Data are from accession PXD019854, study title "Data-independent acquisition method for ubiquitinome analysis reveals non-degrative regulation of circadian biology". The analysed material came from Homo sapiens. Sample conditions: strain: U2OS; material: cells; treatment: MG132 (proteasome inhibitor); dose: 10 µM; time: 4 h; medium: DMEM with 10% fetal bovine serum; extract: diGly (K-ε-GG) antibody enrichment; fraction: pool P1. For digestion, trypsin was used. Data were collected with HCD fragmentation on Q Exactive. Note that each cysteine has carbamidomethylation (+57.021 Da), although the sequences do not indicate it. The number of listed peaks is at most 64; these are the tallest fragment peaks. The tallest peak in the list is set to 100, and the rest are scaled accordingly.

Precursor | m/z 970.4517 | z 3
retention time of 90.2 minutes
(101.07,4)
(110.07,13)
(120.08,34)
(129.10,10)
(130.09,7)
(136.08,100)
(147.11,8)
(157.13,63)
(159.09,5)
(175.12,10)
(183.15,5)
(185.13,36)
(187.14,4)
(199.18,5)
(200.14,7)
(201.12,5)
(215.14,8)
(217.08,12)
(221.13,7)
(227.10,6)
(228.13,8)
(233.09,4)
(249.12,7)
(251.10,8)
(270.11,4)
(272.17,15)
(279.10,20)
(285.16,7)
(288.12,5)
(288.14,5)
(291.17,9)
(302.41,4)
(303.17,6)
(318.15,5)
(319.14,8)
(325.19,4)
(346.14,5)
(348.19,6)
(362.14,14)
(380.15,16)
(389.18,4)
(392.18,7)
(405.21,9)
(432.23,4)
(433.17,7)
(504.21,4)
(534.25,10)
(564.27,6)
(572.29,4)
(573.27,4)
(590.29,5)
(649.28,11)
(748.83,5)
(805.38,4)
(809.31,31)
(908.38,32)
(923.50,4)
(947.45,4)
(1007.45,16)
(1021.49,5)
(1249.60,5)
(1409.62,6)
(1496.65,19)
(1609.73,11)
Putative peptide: ALYDTFSAFGNILSCK[GG]VVCDENGSK (0.99)
PTMs: a diglycine remnant of ubiquitin on K16; Molecular formula: C125H193N33O43S2; Precursor mass error: -1.3 ppm; Intensity explained: 78%; Residues the ladder does not order: A1-L2, D4-T5, F6-F9, G10-I12, C15-K16, G23-S24
Ion assignments:
y1+	147.11
y3+	291.17
y4+	405.21
y5+	534.25
y6+	649.28
y7+	809.31
y8+	908.38
y9+	1007.45
y11+	1409.62
y12+	1496.65
y12++	748.83
y13+	1609.73
y13++	805.38
y16++	947.45
b2+	185.13
b3+	348.19
b5+	564.27
y1-H2O+	129.10
y1-NH3+	130.09
a2+	157.13
internal-NI-CO	200.14
internal-LS	201.12
internal-DT	217.08
internal-TF-CO	221.13
internal-NI	228.13
internal-TF	249.12
internal-YD-CO	251.10
internal-YD	279.10
internal-GNI	285.16
internal-FGN	319.14
internal-YDT-H2O	362.14
internal-YDT	380.15
internal-LYD	392.18
internal-FGNI	432.23
Imm-F	120.08
Imm-Y	136.08